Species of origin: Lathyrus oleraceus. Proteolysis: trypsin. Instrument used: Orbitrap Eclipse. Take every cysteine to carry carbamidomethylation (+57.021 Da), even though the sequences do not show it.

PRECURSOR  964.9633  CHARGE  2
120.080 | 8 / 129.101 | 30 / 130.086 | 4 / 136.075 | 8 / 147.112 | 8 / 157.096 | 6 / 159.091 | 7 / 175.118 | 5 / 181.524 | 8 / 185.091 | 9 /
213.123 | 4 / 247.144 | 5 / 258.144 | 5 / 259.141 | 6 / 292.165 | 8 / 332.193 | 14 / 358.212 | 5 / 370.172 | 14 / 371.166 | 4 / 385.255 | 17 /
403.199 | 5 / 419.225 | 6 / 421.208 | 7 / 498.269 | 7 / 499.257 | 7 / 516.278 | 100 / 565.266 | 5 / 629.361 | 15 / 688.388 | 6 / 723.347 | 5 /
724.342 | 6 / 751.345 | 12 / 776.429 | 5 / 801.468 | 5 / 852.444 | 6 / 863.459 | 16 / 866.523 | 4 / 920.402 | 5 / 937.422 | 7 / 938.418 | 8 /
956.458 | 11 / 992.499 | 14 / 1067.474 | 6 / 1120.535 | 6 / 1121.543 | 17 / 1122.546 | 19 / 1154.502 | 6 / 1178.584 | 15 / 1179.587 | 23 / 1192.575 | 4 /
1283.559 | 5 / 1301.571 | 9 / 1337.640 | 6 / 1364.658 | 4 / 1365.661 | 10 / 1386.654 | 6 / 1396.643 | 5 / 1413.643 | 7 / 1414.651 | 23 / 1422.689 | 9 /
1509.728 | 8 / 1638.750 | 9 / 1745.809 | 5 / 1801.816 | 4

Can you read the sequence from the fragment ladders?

Taking the precursor at m/z 964.9633 with its charge of 2+, we get a neutral mass of 1927.912 Da.

Reading the y ions from the C-terminus, with water plus a proton (19.018) as the start:
y1 147.112: +128.094 = K
y3 332.193: +185.081 = a gap that fits A + N, or G + Q (order open)
y4 419.225: +87.032 = S
y5 516.278: +97.053 = P
y6 629.361: +113.083 = L/I
y7 776.429: +147.068 = F
y8 863.459: +87.030 = S
y9 992.499: +129.040 = E
y10 1178.584: +186.085 = W
y11 1364.658: +186.074 = W
Whole peptide (MH+) minus the last y ion: 564.26 = a stretch of undetermined residues

b ions in order from the N-terminus, measured from a proton (1.007):
b2 292.165: +291.158 = a gap that fits K + Y (order open)
b3 421.208: +129.043 = E
b5 565.266: +144.058 = a gap that fits G + S (order open)
b6 751.345: +186.079 = W
b7 937.422: +186.077 = W
b? 1413.643: +476.221 = a stretch of undetermined residues

Putting the steps together: [291.158]E[144.058]WWESFLPS[185.081]K. This is not a full sequence. Leu and Ile weigh the same, so both are written L.

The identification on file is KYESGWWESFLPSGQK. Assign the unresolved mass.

The gap of 291.158 is KY, calculated 291.158.
The gap of 144.058 is SG, calculated 144.053.
The gap of 185.081 is GQ, calculated 185.080.
Total: 1927.910 Da calculated, 1927.912 Da from the precursor.

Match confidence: high, 99%
Fragment matches:
ion	m/z
imm(F)	120.080
y1-H2O+	129.101
y1-NH3+	130.086
imm(Y)	136.075
y1+	147.112
internal PS-CO	157.096
imm(W)	159.091
internal PS	185.091
y2-NH3+	258.144
b2+	292.165
y3+	332.193
internal FLP	358.212
internal PSGQ	370.172
b3-H2O+	403.199
y4+	419.225
b3+	421.208
y5-H2O+	498.269
y5-NH3+	499.257
y5+	516.278
b5+	565.266
y6+	629.361
a6+	723.347
b6+	751.345
y7+	776.429
y8+	863.459
b7-NH3+	920.402
b7+	937.422
prec-NH3++	956.458
y9+	992.499
y10+	1178.584
y11+	1364.658
b11+	1413.643